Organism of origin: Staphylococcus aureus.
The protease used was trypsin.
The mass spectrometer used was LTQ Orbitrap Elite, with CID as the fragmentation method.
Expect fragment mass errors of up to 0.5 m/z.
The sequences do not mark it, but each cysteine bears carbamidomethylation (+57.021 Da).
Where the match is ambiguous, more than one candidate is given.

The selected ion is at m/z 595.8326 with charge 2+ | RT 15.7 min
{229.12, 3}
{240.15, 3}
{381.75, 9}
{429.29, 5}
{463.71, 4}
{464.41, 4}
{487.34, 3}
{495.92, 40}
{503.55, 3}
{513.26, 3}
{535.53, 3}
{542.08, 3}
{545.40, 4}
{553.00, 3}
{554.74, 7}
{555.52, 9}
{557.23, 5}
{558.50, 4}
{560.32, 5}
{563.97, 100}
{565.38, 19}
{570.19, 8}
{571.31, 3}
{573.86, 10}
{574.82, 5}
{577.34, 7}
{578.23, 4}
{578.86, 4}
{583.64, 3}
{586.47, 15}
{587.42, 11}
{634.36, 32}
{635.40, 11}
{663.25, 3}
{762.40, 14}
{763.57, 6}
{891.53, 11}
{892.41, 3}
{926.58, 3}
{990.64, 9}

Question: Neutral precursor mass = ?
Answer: 1189.651 Da, which is the difference m/z − 1.00728 multiplied by 2.

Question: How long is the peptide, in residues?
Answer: A total of 11 residues.

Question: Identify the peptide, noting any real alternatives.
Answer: TVVEKGIM[+15.9949]AAR, firm, 99%

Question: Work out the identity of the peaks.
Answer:
229.12  y2-NH3
381.75  y7^2+
429.29  b4
495.92  y9^2+
545.40  y10^2+
557.23  b5
560.32  y5-NH3
577.34  y5
634.36  y6
635.40  y6 13C
762.40  y7
763.57  y7 13C
891.53  y8
892.41  y8 13C
990.64  y9

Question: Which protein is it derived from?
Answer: DNA gyrase subunit B (gyrB, P0A0K8), residues 381 to 391.

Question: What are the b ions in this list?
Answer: b4 and b5.

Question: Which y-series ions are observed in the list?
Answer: y5, y6, y7, y8, y9 and y10.